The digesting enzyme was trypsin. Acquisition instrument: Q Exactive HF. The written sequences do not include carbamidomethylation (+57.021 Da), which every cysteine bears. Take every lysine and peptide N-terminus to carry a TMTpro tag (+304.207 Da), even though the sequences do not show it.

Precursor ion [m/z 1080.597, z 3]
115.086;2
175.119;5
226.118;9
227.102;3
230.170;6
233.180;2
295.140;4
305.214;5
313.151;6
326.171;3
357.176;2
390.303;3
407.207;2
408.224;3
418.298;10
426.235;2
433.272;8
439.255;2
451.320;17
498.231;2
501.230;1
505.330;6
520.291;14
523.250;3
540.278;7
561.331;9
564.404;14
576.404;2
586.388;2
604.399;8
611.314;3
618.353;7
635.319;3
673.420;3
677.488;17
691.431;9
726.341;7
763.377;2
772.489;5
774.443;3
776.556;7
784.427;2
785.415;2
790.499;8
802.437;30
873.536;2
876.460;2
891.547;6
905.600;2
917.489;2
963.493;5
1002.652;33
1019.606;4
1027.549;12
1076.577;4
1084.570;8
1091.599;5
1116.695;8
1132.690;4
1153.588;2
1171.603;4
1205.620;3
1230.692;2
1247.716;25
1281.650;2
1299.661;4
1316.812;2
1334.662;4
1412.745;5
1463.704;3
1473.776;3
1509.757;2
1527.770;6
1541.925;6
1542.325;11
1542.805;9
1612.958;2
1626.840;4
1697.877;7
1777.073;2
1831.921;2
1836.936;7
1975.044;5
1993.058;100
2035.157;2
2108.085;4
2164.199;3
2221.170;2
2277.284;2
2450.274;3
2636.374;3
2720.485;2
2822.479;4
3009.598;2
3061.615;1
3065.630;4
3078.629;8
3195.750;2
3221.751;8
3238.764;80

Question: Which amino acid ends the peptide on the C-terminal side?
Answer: That is arginine (R).

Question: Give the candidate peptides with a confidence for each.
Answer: LSVSVTQLDPKEEELSLQDITMR, almost certain

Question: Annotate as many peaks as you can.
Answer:
  175.119 y1
  305.214 whole tag
  326.171 internal LDP
  357.176 internal QLD
  390.303 a1
  407.207 y3
  418.298 b1
  505.330 b2
  520.291 y4
  576.404 a3
  586.388 b3-18
  604.399 b3
  635.319 y5
  673.420 b4-18
  691.431 b4
  763.377 y6
  772.489 b5-18
  790.499 b5
  873.536 b6-18
  876.460 y7
  891.547 b6
  917.489 internal PKEEE
  963.493 y8
  1019.606 b7
  1076.577 y9
  1132.690 b8
  1205.620 y10
  1230.692 b9-17
  1247.716 b9
  1334.662 y11
  1463.704 y12
  1777.073 b11
  1975.044 y14-18
  1993.058 y14
  2035.157 b13
  2108.085 y15
  2164.199 b14
  2221.170 y16
  2277.284 b15
  2450.274 y18
  2636.374 y20
  2720.485 b19
  2822.479 y22

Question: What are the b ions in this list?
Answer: b1, b2, b3, b4, b5, b6, b7, b8, b9, b11, b13, b14, b15 and b19.

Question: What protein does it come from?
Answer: Actin-binding protein WASF1 (Wasf1, Q5BJU7), residues 76 to 98.